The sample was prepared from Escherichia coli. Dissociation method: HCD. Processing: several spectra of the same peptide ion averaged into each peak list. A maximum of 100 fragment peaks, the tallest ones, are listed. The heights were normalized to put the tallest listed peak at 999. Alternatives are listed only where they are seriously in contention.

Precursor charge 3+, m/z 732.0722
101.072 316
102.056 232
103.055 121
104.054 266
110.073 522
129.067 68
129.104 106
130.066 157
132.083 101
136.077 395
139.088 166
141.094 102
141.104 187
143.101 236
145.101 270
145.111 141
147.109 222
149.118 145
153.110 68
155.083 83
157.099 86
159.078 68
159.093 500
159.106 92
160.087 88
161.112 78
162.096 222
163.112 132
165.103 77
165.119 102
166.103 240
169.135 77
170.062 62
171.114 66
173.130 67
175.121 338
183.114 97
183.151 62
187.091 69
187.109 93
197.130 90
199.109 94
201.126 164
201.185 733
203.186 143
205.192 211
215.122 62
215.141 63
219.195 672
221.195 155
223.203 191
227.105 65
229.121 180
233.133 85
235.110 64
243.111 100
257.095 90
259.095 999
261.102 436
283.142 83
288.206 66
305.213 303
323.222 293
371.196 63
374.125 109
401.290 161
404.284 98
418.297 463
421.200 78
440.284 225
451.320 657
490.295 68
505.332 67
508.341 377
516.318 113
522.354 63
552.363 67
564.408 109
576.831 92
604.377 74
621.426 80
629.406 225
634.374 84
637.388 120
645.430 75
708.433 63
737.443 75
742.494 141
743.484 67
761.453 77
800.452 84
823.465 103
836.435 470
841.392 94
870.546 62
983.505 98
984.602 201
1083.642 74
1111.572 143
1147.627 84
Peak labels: 101.07 -> Imm-Q, 102.06 -> Imm-E, 175.12 -> y1, 288.21 -> y2, 305.21 -> intact tag, 401.29 -> y3, 418.30 -> b1, 505.33 -> b2, 516.32 -> y4, 629.41 -> y5, 634.37 -> b3, 742.49 -> y6, 836.44 -> b5, 870.55 -> y7, 983.51 -> b6, 984.60 -> y8, 1083.64 -> y9, 1111.57 -> b7
Candidate: (itraq8)-LSESDFQVNQLLDILR
Estimated confidence: firm, 99%
Mods: an iTRAQ 8-plex tag on the N-terminus
Formula: C90[13C]7H160N25[15N]O31
Protein match: Nucleotide-binding protein YajQ (yajQ, P0A8E7)
Protein positions: 51-66
Stretches of unproven order: S4-D5